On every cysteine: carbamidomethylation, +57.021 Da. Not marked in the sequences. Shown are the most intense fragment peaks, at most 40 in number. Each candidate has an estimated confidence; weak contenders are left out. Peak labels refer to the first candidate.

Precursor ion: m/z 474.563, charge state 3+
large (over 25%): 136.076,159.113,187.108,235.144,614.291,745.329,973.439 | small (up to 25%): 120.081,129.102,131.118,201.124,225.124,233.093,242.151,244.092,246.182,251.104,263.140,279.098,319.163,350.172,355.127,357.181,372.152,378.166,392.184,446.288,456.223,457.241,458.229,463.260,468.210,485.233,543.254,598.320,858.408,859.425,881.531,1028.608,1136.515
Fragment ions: 319.163 [y(3) +GDK] | 456.223 [y(4) +H] | 543.254 [y(5) +S] | 614.291 [y(6) +A] | 745.329 [y(7) +M] | 858.408 [y(8) +L] | 973.439 [y(9) +D] | 1136.515 [y(10) +Y] | 187.108 [b(2) +SV] | 129.102 [y(1)-18] | 159.113 [a(2)] | 235.144 [internal VY-28] | 251.104 [internal YD-28] | 263.140 [internal VY] | 279.098 [internal YD] | 378.166 [internal VYD] | 392.184 [internal YDL] | 136.076 [Imm-Y]
Likeliest peptide: SVVYDLMASHGDK
P(correct): 99%
Close rivals: none in contention
Explained intensity: 70% | Bond coverage: 9 of 12 | Order not fixed by the main ion series: S1-V2, G11-K13

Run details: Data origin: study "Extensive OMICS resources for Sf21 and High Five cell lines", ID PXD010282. Organisms in this study: Spodoptera frugiperda and Trichoplusia ni. Conditions of this sample: strain: High Five; material: cells; extract: tryptic peptides, high pH reversed-phase prefractionated; method: MaxQuant Andromeda peak list, HCD FTMS. The enzyme used for digestion was trypsin. The peak lists were processed by MaxQuant, which moves fragments of known charge to their 1+ m/z.